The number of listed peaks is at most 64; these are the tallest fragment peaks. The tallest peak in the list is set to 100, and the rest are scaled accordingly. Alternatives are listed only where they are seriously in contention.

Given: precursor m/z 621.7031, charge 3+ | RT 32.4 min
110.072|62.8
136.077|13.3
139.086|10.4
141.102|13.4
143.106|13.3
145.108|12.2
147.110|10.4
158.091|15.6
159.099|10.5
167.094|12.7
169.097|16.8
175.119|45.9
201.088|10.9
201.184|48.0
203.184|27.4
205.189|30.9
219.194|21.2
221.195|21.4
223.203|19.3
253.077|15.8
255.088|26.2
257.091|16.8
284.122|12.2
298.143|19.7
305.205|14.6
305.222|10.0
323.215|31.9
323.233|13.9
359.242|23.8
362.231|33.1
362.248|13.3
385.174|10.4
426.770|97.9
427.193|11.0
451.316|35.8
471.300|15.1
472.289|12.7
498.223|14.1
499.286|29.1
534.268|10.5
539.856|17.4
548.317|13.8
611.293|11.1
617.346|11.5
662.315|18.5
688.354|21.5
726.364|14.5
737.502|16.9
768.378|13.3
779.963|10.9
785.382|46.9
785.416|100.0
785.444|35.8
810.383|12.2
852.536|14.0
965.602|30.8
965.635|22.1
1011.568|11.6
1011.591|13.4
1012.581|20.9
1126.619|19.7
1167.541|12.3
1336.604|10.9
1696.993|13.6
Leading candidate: [iTRAQ8plex]-K[iTRAQ8plex]DLIPAEEALR (confident)
Modifications: an iTRAQ 8-plex tag on the N-terminus and an iTRAQ 8-plex tag on K1
Theoretical neutral mass: 1862.1087 Da
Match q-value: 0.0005
Protein: Plectin (PYGM, A0ABI7VTX6)
Location: 4174-4184
Species: Felis catus
Order taken from the database: A6-E8, A9-L10
Peak identities: 175.119 = y1 | 359.242 = y3 | 688.354 = y6 | 785.416 = y7 | 1011.591 = y9 | 1126.619 = y10 | 737.502 = b1 | 852.536 = b2 | 426.770 = b2++ | 965.635 = b3 | 539.856 = b4++ | 158.091 = y1-NH3 | 768.378 = y7-NH3 | 779.963 = b9-NH3++ | 298.143 = internal PAE | 498.223 = internal PAEEA

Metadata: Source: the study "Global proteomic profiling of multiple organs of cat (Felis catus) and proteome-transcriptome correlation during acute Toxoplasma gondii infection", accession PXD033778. Sample source (organism): Felis catus. Experimental condition: time: 7 days post-infection. Proteins were subjected to digestion with trypsin. Spectrometer: TripleTOF 5600.